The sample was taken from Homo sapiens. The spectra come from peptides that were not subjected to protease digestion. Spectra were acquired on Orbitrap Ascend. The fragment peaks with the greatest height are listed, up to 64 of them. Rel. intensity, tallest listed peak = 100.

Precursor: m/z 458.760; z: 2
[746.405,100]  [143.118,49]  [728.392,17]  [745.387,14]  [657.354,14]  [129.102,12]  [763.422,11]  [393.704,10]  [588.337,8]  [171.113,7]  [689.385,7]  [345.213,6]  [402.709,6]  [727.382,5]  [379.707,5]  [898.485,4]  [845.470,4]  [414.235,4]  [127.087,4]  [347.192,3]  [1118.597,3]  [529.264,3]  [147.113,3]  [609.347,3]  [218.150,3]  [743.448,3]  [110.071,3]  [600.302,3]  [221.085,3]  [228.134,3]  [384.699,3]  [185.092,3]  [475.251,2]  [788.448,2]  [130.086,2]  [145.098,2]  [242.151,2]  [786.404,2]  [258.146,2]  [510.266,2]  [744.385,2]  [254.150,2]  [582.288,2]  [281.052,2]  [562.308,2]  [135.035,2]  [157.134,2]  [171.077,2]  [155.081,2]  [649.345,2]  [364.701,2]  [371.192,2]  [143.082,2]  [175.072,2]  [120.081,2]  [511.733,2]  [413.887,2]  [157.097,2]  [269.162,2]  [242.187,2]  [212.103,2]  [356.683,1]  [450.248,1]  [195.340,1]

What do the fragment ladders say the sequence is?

A precursor at m/z 458.760 with charge 2+ means a neutral mass of 915.505 Da.

y series, C-terminal end first, starting from the mass of water plus a proton (19.018):
y1 147.113: +128.095 = K
y2 218.150: +71.037 = A
y3 347.192: +129.042 = E
y4 475.251: +128.059 = Q
y5 588.337: +113.086 = L/I
y6 689.385: +101.048 = T
y7 746.405: +57.020 = G
y8 845.470: +99.065 = V
Going from the last y ion to the whole peptide (MH+): 71.04 = A

The b-ion series, read from the N-terminus, with a start of 1.007 (one proton):
b2 171.113: +170.106 = possibly A + V, or G + L/I (order not shown)
b3 228.134: +57.021 = G

Peptide matched to the spectrum: AVGTLQEAK, computed mass 915.503 Da. The masses do not tell L from I, so that choice is not read from the ladders.

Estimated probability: 99%
Fragment annotation:
  129.102 y1-H2O
  130.086 y1-NH3
  143.118 a2
  147.113 y1
  157.097 internal-VG
  171.113 b2
  218.150 y2
  228.134 b3
  242.151 internal-LQ
  258.146 internal-VGT
  347.192 y3
  364.701 y7-H2O²⁺
  371.192 internal-LQE
  414.235 y8-H2O²⁺
  450.248 prec-NH3²⁺
  475.251 y4
  588.337 y5
  689.385 y6
  728.392 y7-H2O
  746.405 y7
  845.470 y8